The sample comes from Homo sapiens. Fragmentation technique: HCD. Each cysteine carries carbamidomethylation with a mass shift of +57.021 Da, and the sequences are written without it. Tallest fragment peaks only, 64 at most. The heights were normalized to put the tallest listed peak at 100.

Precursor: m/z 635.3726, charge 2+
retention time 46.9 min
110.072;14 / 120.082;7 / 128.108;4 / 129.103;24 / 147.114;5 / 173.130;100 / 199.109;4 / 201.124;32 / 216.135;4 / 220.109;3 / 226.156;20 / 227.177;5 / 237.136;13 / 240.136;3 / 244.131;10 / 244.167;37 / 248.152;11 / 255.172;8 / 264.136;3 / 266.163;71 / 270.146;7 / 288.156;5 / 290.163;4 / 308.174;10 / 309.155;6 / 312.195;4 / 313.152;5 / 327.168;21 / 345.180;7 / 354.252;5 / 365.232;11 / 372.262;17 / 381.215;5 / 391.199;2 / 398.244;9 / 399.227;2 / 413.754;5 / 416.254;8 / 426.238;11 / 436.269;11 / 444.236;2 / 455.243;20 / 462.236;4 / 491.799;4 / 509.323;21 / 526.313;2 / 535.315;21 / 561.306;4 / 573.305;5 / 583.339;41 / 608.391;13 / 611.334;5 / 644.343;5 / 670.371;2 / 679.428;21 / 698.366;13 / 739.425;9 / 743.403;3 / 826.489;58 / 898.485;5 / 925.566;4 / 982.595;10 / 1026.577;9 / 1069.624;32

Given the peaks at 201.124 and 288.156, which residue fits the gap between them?
With a residue mass of 87.032, serine (S) matches the gap of 87.032.

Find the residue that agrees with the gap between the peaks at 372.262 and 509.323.
The observed gap, 137.061, agrees with the residue mass of histidine (H), 137.059.

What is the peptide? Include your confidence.
1. SLSGVFAVHKPK - very high

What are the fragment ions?
147.114,y1
244.167,y2
372.262,y3
509.323,y4
608.391,y5
679.428,y6
413.754,y7^2+
925.566,y8
982.595,y9
491.799,y9^2+
1069.624,y10
535.315,y10^2+
201.124,b2
288.156,b3
345.180,b4
898.485,b9
1026.577,b10
129.103,y1-H2O
226.156,y2-H2O
354.252,y3-H2O
526.313,y10-H2O^2+
583.339,y11-NH3^2+
270.146,b3-H2O
327.168,b4-H2O
426.238,b5-H2O
573.305,b6-H2O
644.343,b7-H2O
173.130,a2
237.136,int. VH
244.131,int. SGV
266.163,int. HK
308.174,int. AVH
365.232,int. VHK
391.199,int. SGVF
436.269,int. AVHK
455.243,int. FAVH
110.072,imm. H
120.082,imm. F